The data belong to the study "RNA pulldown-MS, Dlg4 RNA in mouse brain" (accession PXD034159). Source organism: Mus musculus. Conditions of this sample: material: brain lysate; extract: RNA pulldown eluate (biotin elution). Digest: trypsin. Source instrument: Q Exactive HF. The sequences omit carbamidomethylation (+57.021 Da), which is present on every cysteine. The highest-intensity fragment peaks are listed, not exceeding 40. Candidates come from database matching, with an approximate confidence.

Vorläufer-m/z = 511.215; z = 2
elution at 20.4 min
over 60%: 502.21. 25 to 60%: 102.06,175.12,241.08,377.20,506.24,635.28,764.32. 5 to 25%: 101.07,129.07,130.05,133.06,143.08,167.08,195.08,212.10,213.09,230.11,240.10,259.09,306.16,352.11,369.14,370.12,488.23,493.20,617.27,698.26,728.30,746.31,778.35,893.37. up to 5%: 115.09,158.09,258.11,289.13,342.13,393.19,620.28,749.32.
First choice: QEEEEAMR
Confidence: near certain, 99%
Alternatives: none close
Modified residues: none
Molecular formula: C39H64N12O18S
Share of listed intensity explained: 77%
Protein match: YTH domain-containing family protein 3 (Ythdf3, Q8BYK6)
Position in protein: 570-577
Species: Mus musculus
Measured neutral mass: 1020.415 Da
Fragment annotation:
101.07  a1
102.06  immonium E
158.09  y1-NH3
175.12  y1
230.11  a2
240.10  b2-H2O
241.08  b2-NH3
258.11  b2
259.09  EE internal
289.13  y2-NH3
306.16  y2
369.14  b3-H2O
370.12  b3-NH3
377.20  y3
488.23  y4-H2O
502.21  parent-H2O^2
506.24  y4
617.27  y5-H2O
635.28  y5
698.26  b6-H2O
746.31  y6-H2O
764.32  y6
893.37  y7